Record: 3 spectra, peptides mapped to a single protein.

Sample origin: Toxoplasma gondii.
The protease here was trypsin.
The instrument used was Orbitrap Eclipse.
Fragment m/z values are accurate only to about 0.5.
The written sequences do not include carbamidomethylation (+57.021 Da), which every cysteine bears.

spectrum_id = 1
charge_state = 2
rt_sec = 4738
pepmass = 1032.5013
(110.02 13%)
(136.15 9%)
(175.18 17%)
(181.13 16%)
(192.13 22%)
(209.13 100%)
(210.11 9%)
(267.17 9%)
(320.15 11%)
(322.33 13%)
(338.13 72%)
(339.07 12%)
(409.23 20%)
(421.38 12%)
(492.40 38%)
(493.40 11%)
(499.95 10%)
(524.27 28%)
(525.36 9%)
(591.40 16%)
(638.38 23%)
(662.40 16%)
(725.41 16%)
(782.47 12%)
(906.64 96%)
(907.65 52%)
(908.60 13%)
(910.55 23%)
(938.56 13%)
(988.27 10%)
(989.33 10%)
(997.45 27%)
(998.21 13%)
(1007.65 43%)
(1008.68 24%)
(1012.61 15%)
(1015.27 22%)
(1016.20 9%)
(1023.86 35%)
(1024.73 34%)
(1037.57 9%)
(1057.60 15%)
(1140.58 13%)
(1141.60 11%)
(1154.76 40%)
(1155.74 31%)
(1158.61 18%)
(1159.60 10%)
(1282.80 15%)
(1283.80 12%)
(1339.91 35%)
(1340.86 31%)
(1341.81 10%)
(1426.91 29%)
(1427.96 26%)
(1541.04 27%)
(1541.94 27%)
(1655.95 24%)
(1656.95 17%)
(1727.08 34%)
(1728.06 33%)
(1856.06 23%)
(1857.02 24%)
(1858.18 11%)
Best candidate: AHEADNSGQFTPFAVAVFR
Posterior probability: 99%
Other possibilities: none close
Ions assigned: [(175.18, "y1"), (181.13, "a2"), (209.13, "b2"), (320.15, "b3-18"), (322.33, "y2"), (338.13, "b3"), (409.23, "b4"), (421.38, "y3"), (492.40, "y4"), (493.40, "y4 iso1"), (524.27, "b5"), (525.36, "b5 iso1"), (591.40, "y5"), (638.38, "b6"), (662.40, "y6"), (725.41, "b7"), (782.47, "b8"), (906.64, "y8"), (907.65, "y8 iso1"), (910.55, "b9"), (988.27, "y18-18^2"), (997.45, "y18^2"), (1007.65, "y9"), (1008.68, "y9 iso1"), (1023.86, "parent-18^2"), (1057.60, "b10"), (1140.58, "b11-18"), (1154.76, "y10"), (1155.74, "y10 iso1"), (1158.61, "b11"), (1159.60, "b11 iso1"), (1282.80, "y11"), (1283.80, "y11 iso1"), (1339.91, "y12"), (1340.86, "y12 iso1"), (1426.91, "y13"), (1427.96, "y13 iso1"), (1541.04, "y14"), (1541.94, "y14 iso1"), (1655.95, "y15"), (1656.95, "y15 iso1"), (1727.08, "y16"), (1728.06, "y16 iso1"), (1856.06, "y17"), (1857.02, "y17 iso1")]

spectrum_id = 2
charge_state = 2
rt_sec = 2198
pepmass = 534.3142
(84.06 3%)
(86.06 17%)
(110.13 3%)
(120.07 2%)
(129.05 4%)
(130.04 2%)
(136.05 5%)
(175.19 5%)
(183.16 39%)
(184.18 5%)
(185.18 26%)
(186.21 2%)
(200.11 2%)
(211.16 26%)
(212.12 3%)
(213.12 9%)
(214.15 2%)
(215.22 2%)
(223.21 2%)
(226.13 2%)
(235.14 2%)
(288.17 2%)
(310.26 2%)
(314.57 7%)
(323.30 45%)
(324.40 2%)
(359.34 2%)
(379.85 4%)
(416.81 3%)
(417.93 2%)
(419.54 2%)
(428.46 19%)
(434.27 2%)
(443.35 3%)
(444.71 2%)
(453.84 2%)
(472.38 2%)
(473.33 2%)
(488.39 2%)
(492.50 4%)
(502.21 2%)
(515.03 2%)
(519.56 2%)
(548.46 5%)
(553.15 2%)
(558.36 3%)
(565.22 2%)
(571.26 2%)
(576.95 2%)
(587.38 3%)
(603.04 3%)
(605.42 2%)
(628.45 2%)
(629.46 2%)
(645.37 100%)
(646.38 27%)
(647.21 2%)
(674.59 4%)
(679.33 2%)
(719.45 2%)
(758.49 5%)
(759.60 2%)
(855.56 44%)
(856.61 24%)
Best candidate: LVPLPNTSAR
Posterior probability: 99%
Other possibilities: none close
Ions assigned: [(175.19, "y1"), (185.18, "a2"), (213.12, "b2"), (310.26, "b3"), (323.30, "y6^2"), (379.85, "y7^2"), (428.46, "y8^2"), (434.27, "y4"), (548.46, "y5"), (628.45, "y6-17"), (645.37, "y6"), (646.38, "y6 iso1"), (758.49, "y7"), (759.60, "y7 iso1"), (855.56, "y8"), (856.61, "y8 iso1")]

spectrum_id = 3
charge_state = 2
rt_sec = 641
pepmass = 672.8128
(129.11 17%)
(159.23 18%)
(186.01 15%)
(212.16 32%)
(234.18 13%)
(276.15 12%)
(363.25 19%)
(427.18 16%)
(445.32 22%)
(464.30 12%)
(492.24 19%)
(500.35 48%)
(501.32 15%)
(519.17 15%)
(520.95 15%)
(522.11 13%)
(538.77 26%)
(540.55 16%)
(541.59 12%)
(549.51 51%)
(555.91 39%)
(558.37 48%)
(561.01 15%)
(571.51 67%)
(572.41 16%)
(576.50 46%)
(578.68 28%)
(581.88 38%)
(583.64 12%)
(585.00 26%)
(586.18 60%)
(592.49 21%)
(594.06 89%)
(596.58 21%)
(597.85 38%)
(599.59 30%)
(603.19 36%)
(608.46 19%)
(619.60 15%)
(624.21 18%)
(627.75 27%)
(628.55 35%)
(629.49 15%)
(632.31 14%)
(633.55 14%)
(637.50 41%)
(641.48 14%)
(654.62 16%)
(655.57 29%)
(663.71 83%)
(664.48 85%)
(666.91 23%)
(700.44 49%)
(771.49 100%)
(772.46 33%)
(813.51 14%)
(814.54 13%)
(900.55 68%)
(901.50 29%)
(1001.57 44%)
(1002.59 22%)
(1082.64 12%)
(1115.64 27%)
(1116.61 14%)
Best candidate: ASANTEAEAHSTR
Posterior probability: 99%
Other possibilities: none close
Ions assigned: [(159.23, "b2"), (212.16, "b3-18"), (276.15, "y2"), (363.25, "y3"), (445.32, "b5"), (500.35, "y4"), (501.32, "y4 iso1"), (558.37, "y10^2"), (571.51, "y5"), (572.41, "y5 iso1"), (594.06, "y11^2"), (637.50, "y12^2"), (663.71, "parent-18^2"), (700.44, "y6"), (771.49, "y7"), (772.46, "y7 iso1"), (900.55, "y8"), (901.50, "y8 iso1"), (1001.57, "y9"), (1002.59, "y9 iso1"), (1115.64, "y10"), (1116.61, "y10 iso1")]

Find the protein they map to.
Uncharacterized protein (TGME49_246720, A0A125YIW9).

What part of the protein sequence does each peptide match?
LVPLPNTSAR (128-137), AHEADNSGQFTPFAVAVFR (355-373), ASANTEAEAHSTR (388-400).

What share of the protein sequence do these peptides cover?
They cover 8% of the protein, 42 of its 502 residues.